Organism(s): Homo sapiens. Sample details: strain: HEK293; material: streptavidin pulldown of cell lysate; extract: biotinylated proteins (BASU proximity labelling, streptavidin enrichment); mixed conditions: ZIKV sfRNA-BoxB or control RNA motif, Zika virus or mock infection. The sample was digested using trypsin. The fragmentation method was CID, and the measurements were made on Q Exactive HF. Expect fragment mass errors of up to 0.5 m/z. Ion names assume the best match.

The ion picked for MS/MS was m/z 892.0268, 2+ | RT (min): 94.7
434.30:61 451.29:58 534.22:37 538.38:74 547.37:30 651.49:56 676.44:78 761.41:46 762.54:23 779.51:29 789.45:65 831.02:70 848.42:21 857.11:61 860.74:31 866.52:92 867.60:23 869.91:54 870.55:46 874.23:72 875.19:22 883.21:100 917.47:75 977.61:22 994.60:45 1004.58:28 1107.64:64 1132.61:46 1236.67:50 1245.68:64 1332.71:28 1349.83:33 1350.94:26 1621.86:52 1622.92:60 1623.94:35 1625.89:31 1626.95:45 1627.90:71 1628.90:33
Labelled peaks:
- 451.29: y1
- 538.38: y2
- 651.49: y3
- 779.51: y4
- 866.52: y5
- 994.60: y6
- 1107.64: y7
- 1236.67: y8
- 1349.83: y9
- 434.30: b1
- 547.37: b2
- 676.44: b3
- 789.45: b4
- 917.47: b5
- 1004.58: b6
- 1132.61: b7
- 1245.68: b8
- 1332.71: b9
- 848.42: y5-18
- 977.61: y6-17
- 883.21: precursor-18(2+)
- 867.60: y5 iso1
- 1350.94: y9 iso1
Best candidate: (tmtpro)-EIELQSQLSK(tmtpro) (very strong)
Modifications: a TMTpro tag on the N-terminus and a TMTpro tag on K10
Molecular formula: C66[13C]14H137N15[15N]4O25
Calculated monoisotopic mass: 1782.0384 Da
Precursor error: +0.4 ppm
Bond coverage: 9 of 9
Neutral mass: 1782.039 Da
Order taken from the database: none